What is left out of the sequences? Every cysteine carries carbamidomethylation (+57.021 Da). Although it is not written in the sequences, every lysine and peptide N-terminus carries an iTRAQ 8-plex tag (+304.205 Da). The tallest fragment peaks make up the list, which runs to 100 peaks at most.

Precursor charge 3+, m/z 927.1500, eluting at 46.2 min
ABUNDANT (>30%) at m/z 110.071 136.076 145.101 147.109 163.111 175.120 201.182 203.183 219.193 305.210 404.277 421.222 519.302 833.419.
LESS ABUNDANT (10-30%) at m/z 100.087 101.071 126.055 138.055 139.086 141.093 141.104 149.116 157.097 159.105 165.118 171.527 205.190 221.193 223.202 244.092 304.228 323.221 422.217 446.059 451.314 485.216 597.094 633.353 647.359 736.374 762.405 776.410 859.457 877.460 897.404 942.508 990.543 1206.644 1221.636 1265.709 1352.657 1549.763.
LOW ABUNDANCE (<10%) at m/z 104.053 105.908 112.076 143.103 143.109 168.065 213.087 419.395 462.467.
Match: VDQETLTEMVKPSIDYM(+15.99)R
Probability: 0.99
PTMs: oxidation on M17
Cleavages seen: 9 of 17
Measured neutral mass: 2778.428 Da
Residues whose order the peaks leave open: T7-K11, P12-D15, Y16-M17
Peak annotations: 404.277 is b1; 519.302 is b2; 175.120 is y1; 305.210 is intact tag; 136.076 is imm(Y); 877.460 is b5; 776.410 is b4; 990.543 is b6; 485.216 is y3; 647.359 is b3; 1265.709 is y8-CH4SO; 101.071 is imm(Q); 897.404 is y7; 859.457 is b5-H2O; 104.053 is imm(M)

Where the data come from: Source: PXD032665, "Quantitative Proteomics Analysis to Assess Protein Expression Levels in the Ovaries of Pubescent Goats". Biological source: Capra hircus. The sample: strain: Anhui white goat; material: ovary; itraq mix: prepubertal and pubertal ovaries. Proteins were digested with trypsin. MS used: Q Exactive HF.